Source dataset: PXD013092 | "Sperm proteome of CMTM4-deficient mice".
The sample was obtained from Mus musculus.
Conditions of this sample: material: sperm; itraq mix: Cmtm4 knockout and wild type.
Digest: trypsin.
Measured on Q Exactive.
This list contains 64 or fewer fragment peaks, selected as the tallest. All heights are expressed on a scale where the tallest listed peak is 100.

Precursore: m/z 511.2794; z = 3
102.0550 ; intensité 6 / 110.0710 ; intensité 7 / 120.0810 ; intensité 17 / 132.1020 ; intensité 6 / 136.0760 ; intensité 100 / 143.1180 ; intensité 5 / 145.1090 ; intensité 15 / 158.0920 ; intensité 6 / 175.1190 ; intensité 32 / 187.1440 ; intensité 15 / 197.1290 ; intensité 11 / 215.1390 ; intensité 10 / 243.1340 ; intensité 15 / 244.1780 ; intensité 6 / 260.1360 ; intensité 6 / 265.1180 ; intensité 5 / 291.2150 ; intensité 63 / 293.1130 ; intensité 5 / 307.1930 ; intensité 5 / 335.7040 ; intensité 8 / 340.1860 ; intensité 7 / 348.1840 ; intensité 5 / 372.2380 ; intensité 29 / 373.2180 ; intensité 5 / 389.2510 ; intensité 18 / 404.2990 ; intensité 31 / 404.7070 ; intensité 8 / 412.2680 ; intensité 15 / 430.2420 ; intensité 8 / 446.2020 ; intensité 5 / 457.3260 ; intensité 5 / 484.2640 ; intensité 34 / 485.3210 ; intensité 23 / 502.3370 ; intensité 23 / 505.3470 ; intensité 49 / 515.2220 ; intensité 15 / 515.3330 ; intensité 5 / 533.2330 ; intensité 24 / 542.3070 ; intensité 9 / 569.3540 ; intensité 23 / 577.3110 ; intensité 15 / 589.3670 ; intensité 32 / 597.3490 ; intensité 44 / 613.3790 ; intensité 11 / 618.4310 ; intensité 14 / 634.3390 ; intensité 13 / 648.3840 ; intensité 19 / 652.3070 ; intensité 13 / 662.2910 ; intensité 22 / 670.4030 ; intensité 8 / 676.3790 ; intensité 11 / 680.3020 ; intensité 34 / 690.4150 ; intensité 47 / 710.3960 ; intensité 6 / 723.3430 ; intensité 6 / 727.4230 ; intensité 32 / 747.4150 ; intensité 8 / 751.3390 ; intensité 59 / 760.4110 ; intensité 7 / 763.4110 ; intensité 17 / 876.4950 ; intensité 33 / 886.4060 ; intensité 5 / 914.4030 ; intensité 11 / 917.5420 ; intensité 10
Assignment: [iTRAQ4plex]-DEGSFAYLTIK[iTRAQ4plex] (0.99)
Molecular formula: C65[13C]6H110N14[15N]2O21
Calculated monoisotopic mass: 1530.8173 Da
Error: -0.6 ppm
Matched intensity: 43%
Bonds covered: 9 of 10
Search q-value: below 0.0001
Protein's organism: Mus musculus
Annotated peaks:
102.0550 ; intensité 6 [immonium E] / 110.0710 ; intensité 7 [?] / 120.0810 ; intensité 17 [immonium F] / 132.1020 ; intensité 6 [?] / 136.0760 ; intensité 100 [immonium Y] / 143.1180 ; intensité 5 [?] / 145.1090 ; intensité 15 [whole tag] / 158.0920 ; intensité 6 [?] / 175.1190 ; intensité 32 [?] / 187.1440 ; intensité 15 [?] / 197.1290 ; intensité 11 [?] / 215.1390 ; intensité 10 [?] / 243.1340 ; intensité 15 [?] / 244.1780 ; intensité 6 [?] / 260.1360 ; intensité 6 [b1] / 265.1180 ; intensité 5 [?] / 291.2150 ; intensité 63 [y1] / 293.1130 ; intensité 5 [?] / 307.1930 ; intensité 5 [?] / 335.7040 ; intensité 8 [?] / 340.1860 ; intensité 7 [?] / 348.1840 ; intensité 5 [?] / 372.2380 ; intensité 29 [?] / 373.2180 ; intensité 5 [?] / 389.2510 ; intensité 18 [?] / 404.2990 ; intensité 31 [y2] / 404.7070 ; intensité 8 [?] / 412.2680 ; intensité 15 [?] / 430.2420 ; intensité 8 [?] / 446.2020 ; intensité 5 [b3] / 457.3260 ; intensité 5 [?] / 484.2640 ; intensité 34 [?] / 485.3210 ; intensité 23 [?] / 502.3370 ; intensité 23 [?] / 505.3470 ; intensité 49 [y3] / 515.2220 ; intensité 15 [b4-H2O] / 515.3330 ; intensité 5 [?] / 533.2330 ; intensité 24 [b4] / 542.3070 ; intensité 9 [?] / 569.3540 ; intensité 23 [?] / 577.3110 ; intensité 15 [?] / 589.3670 ; intensité 32 [?] / 597.3490 ; intensité 44 [?] / 613.3790 ; intensité 11 [?] / 618.4310 ; intensité 14 [y4] / 634.3390 ; intensité 13 [?] / 648.3840 ; intensité 19 [?] / 652.3070 ; intensité 13 [a5] / 662.2910 ; intensité 22 [b5-H2O] / 670.4030 ; intensité 8 [?] / 676.3790 ; intensité 11 [?] / 680.3020 ; intensité 34 [b5] / 690.4150 ; intensité 47 [?] / 710.3960 ; intensité 6 [?] / 723.3430 ; intensité 6 [a6] / 727.4230 ; intensité 32 [?] / 747.4150 ; intensité 8 [?] / 751.3390 ; intensité 59 [b6] / 760.4110 ; intensité 7 [?] / 763.4110 ; intensité 17 [?] / 876.4950 ; intensité 33 [?] / 886.4060 ; intensité 5 [a7] / 914.4030 ; intensité 11 [b7] / 917.5420 ; intensité 10 [?]